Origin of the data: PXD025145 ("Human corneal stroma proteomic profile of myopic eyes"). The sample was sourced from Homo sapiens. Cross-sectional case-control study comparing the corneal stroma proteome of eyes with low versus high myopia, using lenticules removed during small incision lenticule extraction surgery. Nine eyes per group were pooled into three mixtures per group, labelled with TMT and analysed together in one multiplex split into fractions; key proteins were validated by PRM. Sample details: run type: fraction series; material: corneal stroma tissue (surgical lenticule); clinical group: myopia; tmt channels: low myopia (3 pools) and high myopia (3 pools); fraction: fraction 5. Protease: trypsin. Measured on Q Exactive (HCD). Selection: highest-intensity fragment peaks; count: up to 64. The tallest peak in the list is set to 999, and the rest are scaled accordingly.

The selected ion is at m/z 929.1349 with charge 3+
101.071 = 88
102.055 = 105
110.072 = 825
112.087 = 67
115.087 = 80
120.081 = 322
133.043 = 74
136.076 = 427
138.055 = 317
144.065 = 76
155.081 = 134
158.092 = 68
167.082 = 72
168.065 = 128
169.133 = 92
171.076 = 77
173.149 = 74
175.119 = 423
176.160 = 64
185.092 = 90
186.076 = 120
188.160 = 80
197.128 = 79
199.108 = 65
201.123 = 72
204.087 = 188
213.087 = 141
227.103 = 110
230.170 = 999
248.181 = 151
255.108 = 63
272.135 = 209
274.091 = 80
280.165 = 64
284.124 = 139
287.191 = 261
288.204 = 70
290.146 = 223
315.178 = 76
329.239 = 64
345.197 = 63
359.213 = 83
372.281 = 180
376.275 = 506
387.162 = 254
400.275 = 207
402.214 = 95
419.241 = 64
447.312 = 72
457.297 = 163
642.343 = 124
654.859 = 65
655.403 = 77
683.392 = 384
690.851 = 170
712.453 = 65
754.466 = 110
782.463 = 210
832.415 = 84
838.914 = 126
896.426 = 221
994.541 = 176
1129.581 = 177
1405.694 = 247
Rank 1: [TMT6plex]-GIGPEVPDDRDFEPSLGPVC[Carbamidomethyl]PFR
Estimated probability: 99%
Mods: a TMT 6/10/11-plex tag on the N-terminus and carbamidomethylation on C20
Elemental formula: C121[13C]4H190N31[15N]O38S
Calculated monoisotopic mass: 2784.3744 Da
Cleavages seen: 12 of 22
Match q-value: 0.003
Species: Homo sapiens
Residues the ladder does not order: P4-E5, P7-D8, R10-D11, F12-E13, P14-L16, G17-C20, P21-F22
Peak annotations: {"175.119": "y1", "419.241": "y3", "832.415": "y7", "1129.581": "y10", "1405.694": "y12", "838.914": "y14++", "896.426": "y15++", "287.191": "b1", "400.275": "b2", "457.297": "b3", "683.392": "b5", "782.463": "b6", "994.541": "b8", "690.851": "b11++", "158.092": "y1-NH3", "402.214": "y3-NH3", "372.281": "a2", "754.466": "a6", "284.124": "int. GPE", "387.162": "int. DDR", "102.055": "immonium E", "112.087": "immonium R-NH3", "120.081": "immonium F", "133.043": "immonium C(cam)", "230.170": "cleaved tag"}